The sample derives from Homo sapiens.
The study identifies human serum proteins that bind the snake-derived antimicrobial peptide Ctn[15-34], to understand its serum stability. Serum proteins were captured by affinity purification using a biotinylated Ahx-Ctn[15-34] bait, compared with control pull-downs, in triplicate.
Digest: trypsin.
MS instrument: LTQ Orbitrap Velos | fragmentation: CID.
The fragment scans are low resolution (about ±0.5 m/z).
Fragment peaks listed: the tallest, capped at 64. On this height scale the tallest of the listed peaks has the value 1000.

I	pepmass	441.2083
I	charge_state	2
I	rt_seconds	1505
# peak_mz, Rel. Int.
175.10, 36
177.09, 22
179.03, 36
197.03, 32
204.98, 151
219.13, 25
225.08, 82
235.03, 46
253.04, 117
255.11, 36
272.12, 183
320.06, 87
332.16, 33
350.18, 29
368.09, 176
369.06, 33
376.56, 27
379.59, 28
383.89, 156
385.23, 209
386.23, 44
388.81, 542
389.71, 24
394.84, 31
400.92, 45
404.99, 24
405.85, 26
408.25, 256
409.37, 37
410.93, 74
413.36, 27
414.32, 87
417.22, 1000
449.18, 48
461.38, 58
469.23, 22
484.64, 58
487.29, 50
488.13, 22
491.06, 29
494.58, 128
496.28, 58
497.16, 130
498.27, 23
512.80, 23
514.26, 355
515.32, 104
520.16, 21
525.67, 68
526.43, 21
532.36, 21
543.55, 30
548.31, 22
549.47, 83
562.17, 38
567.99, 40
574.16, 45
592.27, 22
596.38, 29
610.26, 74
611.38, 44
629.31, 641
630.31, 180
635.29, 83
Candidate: (fo)-SHDELPR
Estimated probability: 45%
Alternatives: S(fo)HDELPR [45%]
The fragments leave the site open.
Organism: Homo sapiens
Annotated peaks (best match):
- 175.10: y1
- 225.08: a2
- 235.03: b2-H2O
- 253.04: b2
- 255.11: y2-NH3
- 272.12: y2
- 350.18: b3-H2O
- 368.09: b3
- 369.06: b3 isotope
- 383.89: y6 2+
- 385.23: y3
- 386.23: y3 isotope
- 496.28: y4-H2O
- 497.16: b4
- 498.27: b4 isotope
- 514.26: y4
- 515.32: y4 isotope
- 592.27: b5-H2O
- 610.26: b5
- 629.31: y5
- 630.31: y5 isotope